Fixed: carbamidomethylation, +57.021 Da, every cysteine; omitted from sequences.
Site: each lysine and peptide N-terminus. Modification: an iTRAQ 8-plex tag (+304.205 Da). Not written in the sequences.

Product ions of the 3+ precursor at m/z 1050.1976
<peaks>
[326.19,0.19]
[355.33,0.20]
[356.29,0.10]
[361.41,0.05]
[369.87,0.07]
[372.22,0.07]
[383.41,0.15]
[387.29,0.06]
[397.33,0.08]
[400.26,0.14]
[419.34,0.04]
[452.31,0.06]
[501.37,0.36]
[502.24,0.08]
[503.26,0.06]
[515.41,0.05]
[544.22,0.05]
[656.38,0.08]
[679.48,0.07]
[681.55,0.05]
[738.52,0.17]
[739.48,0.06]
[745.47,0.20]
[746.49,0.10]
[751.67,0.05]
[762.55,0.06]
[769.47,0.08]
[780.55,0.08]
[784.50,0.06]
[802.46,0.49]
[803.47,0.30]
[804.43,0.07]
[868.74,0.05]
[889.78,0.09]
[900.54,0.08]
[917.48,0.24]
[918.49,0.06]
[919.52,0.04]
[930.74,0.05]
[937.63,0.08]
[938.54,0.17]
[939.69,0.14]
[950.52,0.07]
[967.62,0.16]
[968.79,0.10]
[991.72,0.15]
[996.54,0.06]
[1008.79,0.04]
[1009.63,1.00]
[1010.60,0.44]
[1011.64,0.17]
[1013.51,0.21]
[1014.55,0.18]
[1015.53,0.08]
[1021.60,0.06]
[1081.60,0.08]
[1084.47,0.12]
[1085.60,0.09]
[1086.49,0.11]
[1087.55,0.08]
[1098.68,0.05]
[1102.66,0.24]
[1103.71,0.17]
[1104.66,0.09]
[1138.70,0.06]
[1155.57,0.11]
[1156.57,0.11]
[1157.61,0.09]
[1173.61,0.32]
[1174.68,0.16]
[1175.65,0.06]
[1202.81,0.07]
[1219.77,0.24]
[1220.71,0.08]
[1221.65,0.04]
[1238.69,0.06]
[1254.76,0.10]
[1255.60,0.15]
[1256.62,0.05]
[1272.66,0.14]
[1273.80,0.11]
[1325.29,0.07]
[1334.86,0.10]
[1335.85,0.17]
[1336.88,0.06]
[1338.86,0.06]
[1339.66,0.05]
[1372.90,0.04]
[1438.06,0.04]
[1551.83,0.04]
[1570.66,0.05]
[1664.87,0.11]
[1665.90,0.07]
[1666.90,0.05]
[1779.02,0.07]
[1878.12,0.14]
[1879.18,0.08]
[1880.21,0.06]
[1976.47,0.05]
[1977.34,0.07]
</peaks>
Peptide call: NM(+15.99)ITGTAPLDGCILVVAANDGPM(+15.99)PQTR
Confidence: almost certain
Molecular formula: C125[13C]7H222N37[15N]O44S3
Calculated mass: 3147.5669 Da
Precursor mass error: +1.3 ppm
Bond coverage: 17 of 26
Observed mass: 3147.571 Da
Residues whose order the peaks leave open: M2-I3, G5-T6, P8-L9, G11-C12, A18-N19, P22-M23, P24-R27
Ions assigned:
501.37  y4
745.47  y6
802.46  y7
917.48  y8
1102.66  y10
1173.61  y11
1272.66  y12
419.34  b1
679.48  b3
780.55  b4
938.54  b6
1009.63  b7
1219.77  b9
1334.86  b10
1551.83  b12
1664.87  b13
889.78  b14 2+
387.29  y3-NH3
784.50  y7-H2O
900.54  y8-NH3
1013.51  y9-H2O
1084.47  y10-H2O
1155.57  y11-H2O
1254.76  y12-H2O
1255.60  y12-NH3
762.55  b4-H2O
502.24  y4 M+1
746.49  y6 M+1
803.47  y7 M+1
918.49  y8 M+1
1010.60  b7 M+1
1085.60  y10-H2O M+1
1103.71  y10 M+1
1174.68  y11 M+1
1220.71  b9 M+1
1256.62  y12-NH3 M+1
1273.80  y12 M+1
1665.90  b13 M+1

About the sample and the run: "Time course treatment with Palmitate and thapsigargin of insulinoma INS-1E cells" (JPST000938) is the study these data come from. Organism: Rattus rattus. Sample details: material: INS-1E insulinoma cells; strain: INS-1E. The digesting enzyme was trypsin. Instrument = LTQ Orbitrap Velos; fragmentation = CID. MS2 resolution: low (0.5 m/z tolerance).